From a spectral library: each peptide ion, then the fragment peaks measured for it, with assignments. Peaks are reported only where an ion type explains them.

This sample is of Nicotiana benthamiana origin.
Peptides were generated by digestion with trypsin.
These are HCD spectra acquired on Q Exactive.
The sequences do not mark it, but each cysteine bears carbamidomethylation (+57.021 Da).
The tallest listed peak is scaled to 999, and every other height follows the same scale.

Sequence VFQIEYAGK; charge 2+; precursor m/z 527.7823
186.123 105 y2-H2O+
187.107 80 y2-NH3+
204.134 327 y2+
214.154 59 int(QI-CO)
215.138 61 int(IE-CO)
219.149 999 a2+
225.123 49 int(IE-H2O)
242.149 74 int(QI)
243.133 75 int(IE)
247.144 238 b2+
275.171 266 y3+
276.134 209 int(FQ)
353.181 42 int(QIE-H2O)
371.192 73 int(QIE)
375.202 83 b3+
395.708 201 y7-H2O++
406.197 62 int(IEY)
438.234 406 y4+
469.739 42 y8-NH3++
478.252 46 y8++
534.257 58 int(QIEY)
549.265 102 y5-H2O+
567.276 384 y5+
680.360 666 y6+
790.406 197 y7-H2O+
791.393 513 y7-NH3+
808.417 542 y7+
955.489 250 y8+
Match probability: 99%